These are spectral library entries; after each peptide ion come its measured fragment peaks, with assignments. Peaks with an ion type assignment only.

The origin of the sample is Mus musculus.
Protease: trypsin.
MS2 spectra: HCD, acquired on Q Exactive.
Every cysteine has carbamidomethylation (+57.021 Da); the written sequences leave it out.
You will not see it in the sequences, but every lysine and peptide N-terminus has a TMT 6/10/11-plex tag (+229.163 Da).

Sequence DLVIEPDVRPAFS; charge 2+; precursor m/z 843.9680
102.06  2 = E immonium; 112.09  4 = R-NH3 immonium; 120.08  15 = F immonium; 141.10  7 = PA-CO internal; 169.10  15 = PA internal; 213.09  6 = PD internal; 230.17  28 = cleaved tag; 253.12  8 = y2; 256.18  22 = VR internal; 312.16  2 = PDV internal
316.17  7 = PAF internal; 345.20  78 = b1; 421.21  14 = y4; 424.27  2 = VRPA internal; 430.29  20 = a2; 458.28  65 = b2; 468.26  5 = PDVR internal; 529.35  13 = a3; 557.35  71 = b3; 560.28  3 = y5-NH3
577.31  4 = y5; 633.87  4 = b9^2+; 642.44  3 = a4; 658.37  7 = y6-H2O; 670.43  26 = b4; 676.38  100 = y6; 771.48  4 = a5; 799.48  29 = b5; 888.46  10 = y8; 1011.56  14 = b7
1017.50  2 = y9; 1018.50  2 = y9 M+1; 1130.58  4 = y10; 1229.65  2 = y11; 1230.65  3 = y11 M+1; 1342.74  3 = y12; 1343.74  3 = y12 M+1
Match confidence: 99%

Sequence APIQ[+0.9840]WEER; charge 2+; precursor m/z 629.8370
102.06  9 = E immonium; 112.09  5 = R-NH3 immonium; 157.11  4 = y1-H2O; 158.09  12 = y1-NH3; 159.09  18 = W immonium; 175.12  46 = y1; 230.17  100 = cleaved tag; 273.21  25 = a1; 287.14  5 = y2-NH3; 301.21  31 = b1
304.16  29 = y2; 340.19  6 = PIQ[+0.9840] internal; 483.35  4 = a3; 511.35  6 = b3; 526.27  3 = PIQ[+0.9840]W internal; 612.39  3 = a4; 619.28  11 = y4; 640.39  24 = b4; 655.31  3 = PIQ[+0.9840]WE internal; 748.33  3 = y5
826.46  5 = b5; 955.51  5 = b6; 958.46  15 = y7
Match confidence: 99%

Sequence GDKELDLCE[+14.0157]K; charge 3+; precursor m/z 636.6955
102.06  4 = E immonium; 230.17  100 = cleaved tag; 287.19  5 = b1; 376.28  10 = y1; 402.22  27 = b2; 444.76  20 = b4^2+; 519.33  12 = y2; 558.82  63 = b6^2+; 615.36  6 = b7^2+; 679.36  15 = y3
695.38  5 = b8^2+; 715.42  6 = DKEL internal; 753.93  10 = y8^2+; 792.45  25 = y4; 907.48  6 = y5; 1020.56  5 = y6; 1116.62  10 = b6
Match confidence: 90%